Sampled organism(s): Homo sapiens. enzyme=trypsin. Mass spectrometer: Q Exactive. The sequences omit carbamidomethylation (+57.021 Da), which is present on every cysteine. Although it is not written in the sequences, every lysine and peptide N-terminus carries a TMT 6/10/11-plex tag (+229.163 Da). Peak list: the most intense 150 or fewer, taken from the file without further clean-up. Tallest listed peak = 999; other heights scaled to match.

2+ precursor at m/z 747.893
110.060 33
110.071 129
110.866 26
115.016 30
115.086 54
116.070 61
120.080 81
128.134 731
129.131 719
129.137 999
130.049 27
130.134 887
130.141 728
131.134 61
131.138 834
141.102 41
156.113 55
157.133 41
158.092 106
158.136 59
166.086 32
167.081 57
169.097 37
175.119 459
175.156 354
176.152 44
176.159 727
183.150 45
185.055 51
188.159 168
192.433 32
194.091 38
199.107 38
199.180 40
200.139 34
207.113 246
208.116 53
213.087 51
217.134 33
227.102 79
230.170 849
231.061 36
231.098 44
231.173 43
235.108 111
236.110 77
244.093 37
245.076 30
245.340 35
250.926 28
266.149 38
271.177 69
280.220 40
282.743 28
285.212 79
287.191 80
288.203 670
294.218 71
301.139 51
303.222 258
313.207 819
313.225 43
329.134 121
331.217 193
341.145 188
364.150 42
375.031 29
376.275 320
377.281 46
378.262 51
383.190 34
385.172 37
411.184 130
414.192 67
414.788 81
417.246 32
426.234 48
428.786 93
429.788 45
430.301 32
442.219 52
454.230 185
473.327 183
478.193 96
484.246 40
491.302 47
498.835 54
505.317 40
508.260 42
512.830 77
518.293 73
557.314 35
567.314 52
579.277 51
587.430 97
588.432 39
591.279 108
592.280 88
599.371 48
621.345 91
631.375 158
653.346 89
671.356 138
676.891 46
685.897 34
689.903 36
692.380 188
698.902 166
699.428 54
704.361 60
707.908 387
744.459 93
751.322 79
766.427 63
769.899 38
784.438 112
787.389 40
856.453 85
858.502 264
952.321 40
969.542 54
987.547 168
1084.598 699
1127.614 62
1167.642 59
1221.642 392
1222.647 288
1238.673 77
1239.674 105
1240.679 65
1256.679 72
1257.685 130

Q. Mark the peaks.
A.
175.119 → y(1)
288.203 → y(2)
417.246 → y(3)
518.293 → y(4)
631.375 → y(5)
744.459 → y(6)
858.502 → y(7)
987.547 → y(8)
1084.598 → y(9)
411.184 → b(1)
751.322 → b(4)
158.092 → y(1)-NH3
271.177 → y(2)-NH3
969.542 → y(8)-H2O
653.346 → b(4)-H3PO4
766.427 → b(5)-H3PO4
383.190 → a(1)
698.902 → parent-H3PO4 2+
341.145 → internal-PEN
454.230 → internal-PENL
567.314 → internal-PENLI
230.170 → intact tag
128.134 → reporter
129.131 → reporter
129.137 → reporter
130.134 → reporter
130.141 → reporter
131.134 → reporter
131.138 → reporter
231.173 → intact tag iso1

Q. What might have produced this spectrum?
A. {"T[+79.9663]PENLITEIR": "confident, 99%"}

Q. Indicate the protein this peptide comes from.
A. HAUS augmin-like complex subunit 6 (HAUS6, Q7Z4H7), residues 584 to 593.

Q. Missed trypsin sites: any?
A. Zero.

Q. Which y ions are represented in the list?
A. y1, y2, y3, y4, y5, y6, y7, y8 and y9.